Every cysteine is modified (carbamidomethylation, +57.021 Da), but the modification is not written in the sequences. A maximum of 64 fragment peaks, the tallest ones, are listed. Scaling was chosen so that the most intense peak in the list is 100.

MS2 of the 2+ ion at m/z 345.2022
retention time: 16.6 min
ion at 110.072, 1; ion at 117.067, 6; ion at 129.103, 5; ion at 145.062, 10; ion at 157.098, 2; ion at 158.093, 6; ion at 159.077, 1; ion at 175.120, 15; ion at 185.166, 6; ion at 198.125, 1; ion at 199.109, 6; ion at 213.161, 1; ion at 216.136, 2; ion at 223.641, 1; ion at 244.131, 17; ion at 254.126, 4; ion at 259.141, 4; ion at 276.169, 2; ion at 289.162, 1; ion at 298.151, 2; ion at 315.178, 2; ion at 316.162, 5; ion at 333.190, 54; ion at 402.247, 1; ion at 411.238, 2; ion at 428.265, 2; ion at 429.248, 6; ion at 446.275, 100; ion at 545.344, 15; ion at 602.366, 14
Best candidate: SGVLGTR
Confidence in the match: confident
Molecular formula: C28H52N10O10
Source protein: Protein Wnt-4 (WNT4, P56705)
Protein positions: 286-292
Protein's organism: Homo sapiens
Order taken from the database: none
Marked peaks: [(446.275, "y4"), (333.190, "y3"), (244.131, "b3"), (545.344, "y5"), (175.120, "y1"), (602.366, "y6"), (145.062, "b2"), (429.248, "y4-NH3"), (117.067, "a2"), (158.093, "y1-NH3"), (185.166, "VL-CO internal"), (316.162, "y3-NH3"), (129.103, "GV-CO internal"), (259.141, "y2-NH3"), (216.136, "a3"), (276.169, "y2"), (157.098, "GV internal"), (428.265, "y4-H2O"), (315.178, "y3-H2O"), (213.161, "VL internal"), (159.077, "GT internal"), (223.641, "y4^2")]

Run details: Sampled organism(s): Homo sapiens. The digesting enzyme was trypsin. Peptide fragmentation: HCD.